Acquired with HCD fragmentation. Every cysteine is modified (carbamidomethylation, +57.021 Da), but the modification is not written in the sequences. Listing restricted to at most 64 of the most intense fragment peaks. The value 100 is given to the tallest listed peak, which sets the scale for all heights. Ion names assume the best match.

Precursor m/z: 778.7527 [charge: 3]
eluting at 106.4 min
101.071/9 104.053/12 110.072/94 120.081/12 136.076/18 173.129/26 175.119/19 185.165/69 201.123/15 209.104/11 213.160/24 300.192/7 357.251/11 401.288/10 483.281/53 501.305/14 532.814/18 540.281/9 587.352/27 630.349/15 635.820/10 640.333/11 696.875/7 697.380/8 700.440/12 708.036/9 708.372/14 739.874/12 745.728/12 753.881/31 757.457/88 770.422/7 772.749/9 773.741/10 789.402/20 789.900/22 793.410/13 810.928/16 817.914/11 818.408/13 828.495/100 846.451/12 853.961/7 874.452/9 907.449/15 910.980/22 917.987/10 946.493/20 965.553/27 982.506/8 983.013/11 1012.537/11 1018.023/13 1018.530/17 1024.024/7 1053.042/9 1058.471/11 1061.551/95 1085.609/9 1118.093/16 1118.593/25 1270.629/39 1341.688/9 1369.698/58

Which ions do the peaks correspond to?
175.119 → y1 +R
401.288 → y3 +LL
587.352 → y5 +GE
700.440 → y6 +L
757.457 → y7 +G
828.495 → y8 +A
965.553 → y9 +H
483.281 → y9++
532.814 → y10++ +V
853.961 → y15++
917.987 → y16++ +Q
982.506 → y17++ +E
1018.023 → y18++ +A
1061.551 → y19++ +S
708.036 → y19+++
1118.093 → y20++ +L
745.728 → y20+++
213.160 → b2 +VL
300.192 → b3 +S
1012.537 → b9
1270.629 → b11 +EE
635.820 → b11++
1369.698 → b12 +V
753.881 → b13++ +H
789.402 → b14++ +A
817.914 → b15++ +G
874.452 → b16++ +L
1024.024 → b19++ +GEL
1053.042 → y19-NH3++
185.165 → a2
772.749 → prec-H2O+++
173.129 → internal LS-CO
201.123 → internal LS
209.104 → internal HA
101.071 → Imm-Q
110.072 → Imm-H
708.372 → y19+++ isotope
789.900 → b14++ isotope
818.408 → b15++ isotope
983.013 → y17++ isotope
1018.530 → y18++ isotope
1118.593 → y20++ isotope

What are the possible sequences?
VLSAEQLRDEEVHAGLGELLR (prob. 0.99)